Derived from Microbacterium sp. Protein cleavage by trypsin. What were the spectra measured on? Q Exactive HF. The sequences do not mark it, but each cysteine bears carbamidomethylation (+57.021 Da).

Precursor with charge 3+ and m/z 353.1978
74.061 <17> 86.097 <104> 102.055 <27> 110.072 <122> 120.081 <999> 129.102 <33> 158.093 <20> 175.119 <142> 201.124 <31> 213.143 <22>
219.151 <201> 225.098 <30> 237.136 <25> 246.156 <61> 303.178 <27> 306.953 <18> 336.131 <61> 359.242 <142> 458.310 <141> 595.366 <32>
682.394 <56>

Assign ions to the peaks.
y1 +R (175.119) | y2 +A (246.156) | y3 +L (359.242) | y4 +V (458.310) | y5 +H (595.366) | y6 +S (682.394) | y1-NH3 (158.093) | a2 (219.151) | int. SH (225.098) | int. HV (237.136) | L/I immonium (86.097) | E immonium (102.055) | H immonium (110.072) | F immonium (120.081)

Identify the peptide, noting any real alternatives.
#1 FVESHVLAR | 0.90

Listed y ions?
y1, y2, y3, y4, y5 and y6.

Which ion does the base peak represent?
That peak, m/z 120.081, is F immonium: the immonium ion of phenylalanine.

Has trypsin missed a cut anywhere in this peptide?
Missed cleavages: none.